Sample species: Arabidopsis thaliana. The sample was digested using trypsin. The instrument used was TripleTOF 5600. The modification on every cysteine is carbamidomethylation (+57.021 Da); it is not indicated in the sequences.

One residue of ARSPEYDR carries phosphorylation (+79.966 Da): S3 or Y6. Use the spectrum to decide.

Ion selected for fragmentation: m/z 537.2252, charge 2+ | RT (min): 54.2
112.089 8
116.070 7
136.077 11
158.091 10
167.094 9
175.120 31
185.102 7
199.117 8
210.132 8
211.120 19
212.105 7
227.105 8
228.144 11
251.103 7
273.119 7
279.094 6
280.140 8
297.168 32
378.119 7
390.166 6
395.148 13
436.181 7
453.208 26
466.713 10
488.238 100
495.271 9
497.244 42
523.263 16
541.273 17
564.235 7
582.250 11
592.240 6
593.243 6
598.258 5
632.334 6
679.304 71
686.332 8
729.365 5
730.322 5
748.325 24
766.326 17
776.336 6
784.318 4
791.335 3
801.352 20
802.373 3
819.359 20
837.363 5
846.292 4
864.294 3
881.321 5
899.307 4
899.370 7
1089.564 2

With the modification on S3 there is a fit to b3 at 395.148, y3 at 453.208 and y5 at 679.304; with it on Y6 there is not. Answer: S3 (ARS(ph)PEYDR).

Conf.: 99%
Ion assignments: 175.120 [y1], 453.208 [y3], 582.250 [y4], 679.304 [y5], 846.292 [y6], 228.144 [b2], 395.148 [b3], 158.091 [y1-NH3], 273.119 [y2-NH3], 436.181 [y3-NH3], 564.235 [y4-H2O], 748.325 [y6-H3PO4], 210.132 [b2-H2O], 211.120 [b2-NH3], 297.168 [b3-H3PO4], 378.119 [b3-NH3], 523.263 [b5-H3PO4], 686.332 [b6-H3PO4], 801.352 [b7-H3PO4], 881.321 [b7-H2O], 488.238 [prec-H3PO4++], 390.166 [int(PEY)], 136.077 [immonium Y]